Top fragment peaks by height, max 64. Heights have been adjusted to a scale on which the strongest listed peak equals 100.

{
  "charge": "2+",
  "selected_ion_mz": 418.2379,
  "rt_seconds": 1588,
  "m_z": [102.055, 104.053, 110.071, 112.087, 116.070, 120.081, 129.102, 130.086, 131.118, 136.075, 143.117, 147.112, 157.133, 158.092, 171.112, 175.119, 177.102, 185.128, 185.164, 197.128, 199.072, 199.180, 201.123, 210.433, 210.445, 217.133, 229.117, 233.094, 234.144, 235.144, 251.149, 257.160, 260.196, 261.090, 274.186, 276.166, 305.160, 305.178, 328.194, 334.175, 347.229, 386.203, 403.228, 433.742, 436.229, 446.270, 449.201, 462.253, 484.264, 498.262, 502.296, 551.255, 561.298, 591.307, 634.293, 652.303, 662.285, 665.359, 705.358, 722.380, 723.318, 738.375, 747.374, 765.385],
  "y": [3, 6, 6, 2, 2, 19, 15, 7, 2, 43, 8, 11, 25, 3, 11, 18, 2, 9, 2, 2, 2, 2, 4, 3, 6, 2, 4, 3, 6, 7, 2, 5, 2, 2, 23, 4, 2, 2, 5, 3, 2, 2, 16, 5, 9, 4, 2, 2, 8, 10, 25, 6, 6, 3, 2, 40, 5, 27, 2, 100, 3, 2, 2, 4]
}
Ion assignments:
y1 +R: 175.12
y2 +V: 274.19
y3 +E: 403.23
y4 +V: 502.30
y5 +Y: 665.36
y6 +G: 722.38
b2 +IG: 171.11
b3 +Y: 334.18
y1-NH3: 158.09
y2-NH3: 257.16
y3-NH3: 386.20
y6-NH3: 705.36
a2: 143.12
int(VE-CO): 201.12
int(VE): 229.12
int(GYVE): 449.20
immonium E: 102.06
immonium R-NH3: 112.09
immonium Y: 136.08
Peptide: IGYVEVR (99%)
Modified residues: none; Molecular formula: C38H62N10O11; Calculated mass: 834.4600 Da; Mass error: +1.5 ppm; Matched intensity: 52%; Precursor neutral mass: 834.461 Da; Stretches of unproven order: none

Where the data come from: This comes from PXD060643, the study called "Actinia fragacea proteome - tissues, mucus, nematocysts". Material from Actinia fragacea was analysed. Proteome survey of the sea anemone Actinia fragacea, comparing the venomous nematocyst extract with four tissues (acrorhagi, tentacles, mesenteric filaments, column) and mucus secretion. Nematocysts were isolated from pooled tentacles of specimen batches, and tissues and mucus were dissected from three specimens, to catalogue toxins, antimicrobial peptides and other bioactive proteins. The sample: extract: SDT buffer protein extract, trypsin digest. Peptides were produced with trypsin as the protease. What were the spectra measured on? Q Exactive HF.